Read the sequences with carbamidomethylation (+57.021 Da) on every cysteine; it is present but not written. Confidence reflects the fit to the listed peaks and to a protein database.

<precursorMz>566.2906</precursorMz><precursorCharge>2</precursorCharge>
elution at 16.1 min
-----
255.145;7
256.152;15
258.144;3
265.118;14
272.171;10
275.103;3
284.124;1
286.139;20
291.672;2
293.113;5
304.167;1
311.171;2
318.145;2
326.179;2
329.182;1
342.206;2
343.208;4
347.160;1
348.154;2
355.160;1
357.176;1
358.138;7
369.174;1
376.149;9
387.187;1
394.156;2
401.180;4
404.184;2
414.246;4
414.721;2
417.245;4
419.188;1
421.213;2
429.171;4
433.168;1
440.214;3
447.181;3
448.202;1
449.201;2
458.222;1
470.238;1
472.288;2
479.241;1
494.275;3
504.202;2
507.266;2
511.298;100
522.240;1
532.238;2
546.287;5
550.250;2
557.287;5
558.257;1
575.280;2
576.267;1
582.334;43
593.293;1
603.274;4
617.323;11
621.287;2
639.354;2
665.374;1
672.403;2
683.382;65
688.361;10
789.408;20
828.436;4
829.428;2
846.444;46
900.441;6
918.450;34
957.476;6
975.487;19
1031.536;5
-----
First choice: GVEYTAPAAPR - 99%
Mods: none | Elemental formula: C50H78N14O16 | Calculated mass: 1130.5720 Da | Error: -4.7 ppm | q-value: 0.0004 | Observed mass: 1130.567 Da | Order taken from the database: G1-V2, P10-R11
Fragment assignments: 272.171 y2+, 343.208 y3+, 414.246 y4+, 511.298 y5+, 256.152 y5++, 582.334 y6+, 291.672 y6++, 683.382 y7+, 846.444 y8+, 975.487 y9+, 286.139 b3+, 449.201 b4+, 550.250 b5+, 621.287 b6+, 255.145 y2-NH3+, 326.179 y3-NH3+, 494.275 y5-NH3+, 665.374 y7-H2O+, 828.436 y8-H2O+, 414.721 y8-H2O++, 479.241 y9-H2O++, 532.238 b5-H2O+, 603.274 b6-H2O+, 258.144 a3+, 593.293 a6+, 557.287 prec-H2O++, 265.118 internal-YT, 275.103 internal-EY-H2O, 293.113 internal-EY, 311.171 internal-APAA

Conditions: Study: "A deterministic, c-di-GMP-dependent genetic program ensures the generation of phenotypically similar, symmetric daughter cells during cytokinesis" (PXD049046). The origin of the sample is Myxococcus xanthus. The sample: material: cells; treatment: biotin 100 µM and cephalexin 35 µg/ml; time: 4 h; medium: 1% CTT liquid medium; extract: streptavidin enrichment of biotinylated proteins, on-bead tryptic digest. Proteins were subjected to digestion with trypsin. Which instrument and fragmentation? Orbitrap Exploris 480 and HCD.